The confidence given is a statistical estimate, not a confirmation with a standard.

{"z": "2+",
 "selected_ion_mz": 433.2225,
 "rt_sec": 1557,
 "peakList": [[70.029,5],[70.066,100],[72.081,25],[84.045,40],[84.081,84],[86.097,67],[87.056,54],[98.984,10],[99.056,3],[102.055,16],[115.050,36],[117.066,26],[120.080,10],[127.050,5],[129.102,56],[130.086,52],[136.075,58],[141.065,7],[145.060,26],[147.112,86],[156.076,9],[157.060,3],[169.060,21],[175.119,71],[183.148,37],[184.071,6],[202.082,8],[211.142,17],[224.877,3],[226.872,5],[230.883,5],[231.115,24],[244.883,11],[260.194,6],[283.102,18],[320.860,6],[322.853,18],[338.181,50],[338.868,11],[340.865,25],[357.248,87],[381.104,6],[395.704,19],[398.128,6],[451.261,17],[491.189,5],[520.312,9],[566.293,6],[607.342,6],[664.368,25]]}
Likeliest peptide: GGSGSYPIK
Confidence in the match: 99%
Other possibilities: none found
Mods: none | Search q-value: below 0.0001 | Residues the ladder does not order: none
Peak assignments:
immonium P: 70.066
y3: 357.248
y1: 147.112
immonium K-NH3: 84.081
immonium L/I: 86.097
immonium Y: 136.075
y1-H2O: 129.102
a2: 87.056
y1-NH3: 130.086
int(PI-CO): 183.148
b2: 115.050
int(GS): 145.060
int(GS-CO): 117.066
y6: 664.368
y8-H2O^2: 395.704
int(PI): 211.142
y4: 520.312
b3: 202.082
y5: 607.342
b3-H2O: 184.071
y2: 260.194
int(GS-H2O): 127.050
b6-H2O: 491.189

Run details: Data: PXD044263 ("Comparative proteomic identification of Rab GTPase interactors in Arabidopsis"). The sample originates from Arabidopsis thaliana. The proteins underwent trypsin digestion. Spectrometer: Q Exactive.